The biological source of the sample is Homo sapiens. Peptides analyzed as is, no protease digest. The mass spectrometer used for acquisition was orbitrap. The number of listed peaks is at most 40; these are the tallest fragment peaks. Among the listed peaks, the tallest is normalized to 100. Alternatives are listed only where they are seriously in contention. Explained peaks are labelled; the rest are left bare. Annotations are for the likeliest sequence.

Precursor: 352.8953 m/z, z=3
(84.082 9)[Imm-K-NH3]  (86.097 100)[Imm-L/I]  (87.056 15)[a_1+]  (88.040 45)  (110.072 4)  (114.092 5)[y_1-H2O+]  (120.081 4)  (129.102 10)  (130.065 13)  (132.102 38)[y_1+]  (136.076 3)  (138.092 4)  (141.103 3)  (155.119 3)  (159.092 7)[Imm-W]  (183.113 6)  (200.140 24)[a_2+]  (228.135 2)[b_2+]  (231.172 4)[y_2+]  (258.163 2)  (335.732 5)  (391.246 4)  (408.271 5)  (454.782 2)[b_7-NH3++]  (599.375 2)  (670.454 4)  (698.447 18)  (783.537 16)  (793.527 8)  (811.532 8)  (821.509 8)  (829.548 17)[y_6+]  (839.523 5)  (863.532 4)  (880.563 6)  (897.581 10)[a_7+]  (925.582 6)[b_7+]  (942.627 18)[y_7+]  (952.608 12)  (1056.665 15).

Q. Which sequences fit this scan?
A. NIKRKWVL 0.95

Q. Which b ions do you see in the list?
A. b2 and b7.

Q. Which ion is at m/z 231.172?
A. m/z 231.172 is labelled y_2+, which refers to the last 2 residues (VL), charge 1+.

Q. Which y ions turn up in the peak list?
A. y1, y2, y6 and y7.